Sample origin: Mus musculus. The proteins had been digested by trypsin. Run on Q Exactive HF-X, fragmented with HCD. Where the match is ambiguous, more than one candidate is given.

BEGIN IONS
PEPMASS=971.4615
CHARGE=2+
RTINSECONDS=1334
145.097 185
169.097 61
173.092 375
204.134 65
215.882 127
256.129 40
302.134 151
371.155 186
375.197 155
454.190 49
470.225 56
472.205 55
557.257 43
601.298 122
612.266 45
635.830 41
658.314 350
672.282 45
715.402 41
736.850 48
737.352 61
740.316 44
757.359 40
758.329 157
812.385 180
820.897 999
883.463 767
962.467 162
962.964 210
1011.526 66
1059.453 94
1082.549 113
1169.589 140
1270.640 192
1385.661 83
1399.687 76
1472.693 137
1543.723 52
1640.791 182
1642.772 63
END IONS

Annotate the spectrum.
y2 +GK at 204.134, y4 +GN at 375.197, y6 +PE at 601.298, y7 +G at 658.314, y9 +PK at 883.463, y10 +Q at 1011.526, y11 +A at 1082.549, y12 +S at 1169.589, y13 +T at 1270.640, y13 2+ at 635.830, y14 +D at 1385.661, y15 +S at 1472.693, y15 2+ at 736.850, y16 +A at 1543.723, y17 +P at 1640.791, y17 2+ at 820.897, b2 +TA at 173.092, b3 +E at 302.134, b5 +PA at 470.225, b6 +S at 557.257, b7 +D at 672.282, b11 at 1059.453, y17-NH3 2+ at 812.385, a2 at 145.097, prec-H2O 2+ at 962.467, int(PA) at 169.097, int(PAS) at 256.129, int(PASD) at 371.155, int(PASDT) at 472.205, y15 2+ iso1 at 737.352, prec-H2O 2+ iso1 at 962.964

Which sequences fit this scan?
TAEPASDTSAQPKGPEGNGK (prob. 0.99)

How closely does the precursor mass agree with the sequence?
With a calculated m/z of 971.4611, the error comes to +0.5 ppm.

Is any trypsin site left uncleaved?
1 left uncut: after K13.

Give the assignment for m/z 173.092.
The peak at m/z 173.092 is b2: the first 2 residues (TA), charge 1+.